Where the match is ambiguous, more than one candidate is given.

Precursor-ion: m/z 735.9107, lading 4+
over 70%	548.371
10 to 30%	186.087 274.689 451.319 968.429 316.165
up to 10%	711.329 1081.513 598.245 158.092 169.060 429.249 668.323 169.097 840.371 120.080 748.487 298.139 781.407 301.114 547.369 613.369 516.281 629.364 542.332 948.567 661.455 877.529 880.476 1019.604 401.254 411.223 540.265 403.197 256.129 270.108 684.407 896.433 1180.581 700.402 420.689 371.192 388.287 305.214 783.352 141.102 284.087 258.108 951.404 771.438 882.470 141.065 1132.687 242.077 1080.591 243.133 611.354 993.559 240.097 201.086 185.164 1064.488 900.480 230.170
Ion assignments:
- 451.32: y1
- 548.37: y2
- 274.69: y2++
- 661.46: y3
- 748.49: y4
- 877.53: y5
- 948.57: y6
- 1019.60: y7
- 1132.69: y8
- 186.09: b2
- 301.11: b3
- 598.25: b6
- 711.33: b7
- 840.37: b8
- 968.43: b9
- 1081.51: b10
- 1180.58: b11
- 169.06: b2-NH3
- 284.09: b3-NH3
- 951.40: b9-NH3
- 1064.49: b10-NH3
- 158.09: a2
- 141.10: internal-PA-CO
- 169.10: internal-PA
- 201.09: internal-AE
- 240.10: internal-EQ-H2O
- 243.13: internal-EL
- 256.13: internal-SPA
- 258.11: internal-EQ
- 298.14: internal-PAE
- 316.17: internal-PAF
- 371.19: internal-LEQ
- 403.20: internal-SPAF
- 411.22: internal-PAEL
- 429.25: internal-PAFI
- 540.27: internal-PAELE
- 542.33: internal-PAFIL
- 613.37: internal-PAFILA
- 668.32: internal-PAELEQ
- 120.08: Imm-F
- 305.21: whole tag
Proposed peptides:
* NADPAELEQIVLSPAFILAAESLPK(tmtpro): 99%
Modified residues: a TMTpro tag on K25
Calculated monoisotopic mass: 2939.6180 Da
Precursor mass error: -1.5 ppm
Matched intensity: 83%
Bonds covered: 16 of 24
From protein: Collagen alpha-3(VI) chain (COL6A3, P12111)
Species: Homo sapiens
Observed mass: 2939.614 Da

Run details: Material from Homo sapiens was analysed. The digesting enzyme was trypsin. The instrument was Orbitrap Exploris 480, and the fragmentation method was HCD.